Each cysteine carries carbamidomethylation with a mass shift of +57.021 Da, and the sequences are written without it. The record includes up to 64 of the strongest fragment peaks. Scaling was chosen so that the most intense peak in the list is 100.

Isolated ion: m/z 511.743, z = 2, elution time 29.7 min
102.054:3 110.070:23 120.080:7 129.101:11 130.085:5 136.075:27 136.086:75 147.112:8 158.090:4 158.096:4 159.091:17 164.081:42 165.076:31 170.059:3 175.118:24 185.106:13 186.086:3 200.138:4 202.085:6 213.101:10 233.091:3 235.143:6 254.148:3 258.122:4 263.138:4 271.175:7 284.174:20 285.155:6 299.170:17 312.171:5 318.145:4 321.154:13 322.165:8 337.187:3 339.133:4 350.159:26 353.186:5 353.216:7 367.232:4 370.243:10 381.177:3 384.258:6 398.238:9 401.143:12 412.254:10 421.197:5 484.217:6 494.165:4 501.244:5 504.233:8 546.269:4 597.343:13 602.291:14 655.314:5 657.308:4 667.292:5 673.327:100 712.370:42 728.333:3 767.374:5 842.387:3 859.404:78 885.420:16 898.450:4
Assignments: 110.07 -> imm. H, 136.08 -> imm. Y, 136.09 -> a1, 158.09 -> y1-NH3, 159.09 -> imm. W, 164.08 -> b1, 175.12 -> y1, 258.12 -> internal WA, 321.15 -> y2-NH3, 322.17 -> a2, 350.16 -> b2, 421.20 -> b3, 484.22 -> y3-NH3, 501.24 -> y3, 504.23 -> b4-H2O, 602.29 -> y4, 655.31 -> y5-H2O, 667.29 -> b5-H2O, 673.33 -> y5, 842.39 -> y6-NH3, 859.40 -> y6
Suggested sequence: (+26.02)-HWATYYR, good
PTMs: an acetaldehyde adduct on the N-terminus
Monoisotopic mass: 1021.4770 Da
Bonds covered: 5 of 6
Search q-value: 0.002
Protein's organism: Flavobacterium johnsoniae
Observed mass: 1021.471 Da

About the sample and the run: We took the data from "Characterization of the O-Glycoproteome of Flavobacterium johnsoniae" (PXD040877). Taxon: Flavobacterium johnsoniae UW101. Recorded for this sample: strain: UW101; material: soluble fraction; extract: SDS-PAGE gel bands, trypsin digest. Proteins were subjected to digestion with trypsin. Measurements were performed with Orbitrap Fusion Lumos as the instrument.